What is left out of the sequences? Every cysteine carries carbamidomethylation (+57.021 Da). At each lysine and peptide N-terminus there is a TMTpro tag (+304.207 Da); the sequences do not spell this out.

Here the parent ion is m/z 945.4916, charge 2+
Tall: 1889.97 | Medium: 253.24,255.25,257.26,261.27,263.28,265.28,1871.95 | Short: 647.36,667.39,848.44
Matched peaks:
- 667.39: y3
- 647.36: b3
- 848.44: b5
- 1889.97: precursor
Proposed sequence: NIDSNPYDTDK, highly likely
Mods: only the fixed ones; Intensity explained: 56%; Bonds covered: 3 of 10; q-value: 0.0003; Precursor neutral mass: 1888.969 Da; Order not fixed by the main ion series: N1-D3, S4-N5, P6-D8, T9-K11

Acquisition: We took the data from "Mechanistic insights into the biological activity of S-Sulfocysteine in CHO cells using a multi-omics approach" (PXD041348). The origin of the sample is Cricetulus griseus. Sample details: run type: fraction series; strain: CHO-K1 GS; material: cells; extract: tryptic peptides, high pH reversed-phase fraction; fraction: fraction 1. Proteins were cut into peptides with trypsin. Which instrument? timsTOF Pro.